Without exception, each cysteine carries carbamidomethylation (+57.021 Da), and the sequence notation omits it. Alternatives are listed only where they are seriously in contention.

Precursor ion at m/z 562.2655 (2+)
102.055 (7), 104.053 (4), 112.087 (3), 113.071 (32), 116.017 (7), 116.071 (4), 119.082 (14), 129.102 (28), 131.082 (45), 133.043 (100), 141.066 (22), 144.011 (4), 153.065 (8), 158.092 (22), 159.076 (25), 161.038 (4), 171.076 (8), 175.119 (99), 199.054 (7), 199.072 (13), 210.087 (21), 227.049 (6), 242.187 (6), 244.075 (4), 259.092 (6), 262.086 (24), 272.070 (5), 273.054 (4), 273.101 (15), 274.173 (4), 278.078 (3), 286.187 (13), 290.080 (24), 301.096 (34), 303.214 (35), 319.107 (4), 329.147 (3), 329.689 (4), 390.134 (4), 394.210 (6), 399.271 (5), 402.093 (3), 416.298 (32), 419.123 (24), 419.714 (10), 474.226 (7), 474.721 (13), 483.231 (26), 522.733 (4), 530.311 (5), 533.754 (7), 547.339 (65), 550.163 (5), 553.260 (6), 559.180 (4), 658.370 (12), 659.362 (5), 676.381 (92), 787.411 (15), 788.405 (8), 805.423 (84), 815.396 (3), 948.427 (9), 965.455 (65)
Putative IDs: {"GTCEEMIKR": 0.50, "GTCEEMLKR": 0.50}
I/L variants: identical fragment masses.
Measured neutral mass: 1122.516 Da
Annotated peaks (first sequence): 102.055 [imm(E)] | 104.053 [imm(M)] | 112.087 [imm(R-17)] | 131.082 [a2] | 133.043 [imm(C(cam))] | 141.066 [b2-18] | 158.092 [y1-17] | 159.076 [b2] | 175.119 [y1] | 242.187 [int IK] | 244.075 [int TC-18] | 259.092 [int EE] | 262.086 [int TC] | 272.070 [int CE-18] | 274.173 [y4(2+)] | 286.187 [y2-17] | 290.080 [int CE] | 301.096 [b3-18] | 303.214 [y2] | 319.107 [b3] | 329.689 [y5-18(2+)] | 390.134 [int EEM] | 394.210 [y6-18(2+)] | 399.271 [y3-17] | 416.298 [y3] | 419.123 [int CEE] | 474.226 [y7-18(2+)] | 474.721 [y7-17(2+)] | 483.231 [y7(2+)] | 530.311 [y4-17] | 533.754 [y8(2+)] | 547.339 [y4] | 550.163 [int CEEM] | 553.260 [precursor-18(2+)] | 559.180 [b5-18] | 658.370 [y5-18] | 676.381 [y5] | 787.411 [y6-18] | 788.405 [y6-17] | 805.423 [y6] | 948.427 [y7-17] | 965.455 [y7]

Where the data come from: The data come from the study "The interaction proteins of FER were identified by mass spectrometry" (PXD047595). The specimen is from Arabidopsis thaliana. For digestion, trypsin was used. Fragmentation was carried out by HCD, with Q Exactive Plus as the instrument.